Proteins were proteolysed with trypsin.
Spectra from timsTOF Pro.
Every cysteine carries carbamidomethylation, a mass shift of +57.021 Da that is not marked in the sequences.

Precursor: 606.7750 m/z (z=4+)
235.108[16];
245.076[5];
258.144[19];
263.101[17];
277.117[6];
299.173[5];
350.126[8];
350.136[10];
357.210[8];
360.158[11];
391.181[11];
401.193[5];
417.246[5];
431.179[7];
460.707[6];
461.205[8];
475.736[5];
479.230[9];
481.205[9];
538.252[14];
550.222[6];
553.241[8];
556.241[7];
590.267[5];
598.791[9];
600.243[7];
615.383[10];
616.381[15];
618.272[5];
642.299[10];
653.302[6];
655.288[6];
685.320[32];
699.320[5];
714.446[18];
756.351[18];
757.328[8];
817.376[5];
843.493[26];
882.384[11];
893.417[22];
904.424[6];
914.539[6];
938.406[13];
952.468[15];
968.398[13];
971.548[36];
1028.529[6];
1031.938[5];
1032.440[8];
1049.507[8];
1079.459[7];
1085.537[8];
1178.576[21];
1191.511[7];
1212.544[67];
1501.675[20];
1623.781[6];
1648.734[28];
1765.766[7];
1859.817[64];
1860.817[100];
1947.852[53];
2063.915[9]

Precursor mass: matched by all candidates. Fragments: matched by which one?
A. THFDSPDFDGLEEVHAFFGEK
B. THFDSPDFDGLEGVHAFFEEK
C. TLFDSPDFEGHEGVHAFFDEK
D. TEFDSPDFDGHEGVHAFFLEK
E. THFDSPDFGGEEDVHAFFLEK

Option C.

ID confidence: 99%
Ions assigned:
391.181,y3
538.252,y4
685.320,y5
756.351,y6
893.417,y7
1049.507,y9
1501.675,y13
1648.734,y14
882.384,y15^2+
1860.817,y16
1947.852,y17
1031.938,y18^2+
553.241,y19^4+
258.144,y2-H2O
757.328,b14-H2O^2+
1212.544,prec^2+
350.136,internal-FDS
360.158,internal-PDF
481.205,internal-AFFD
1032.440,y18^2+ iso1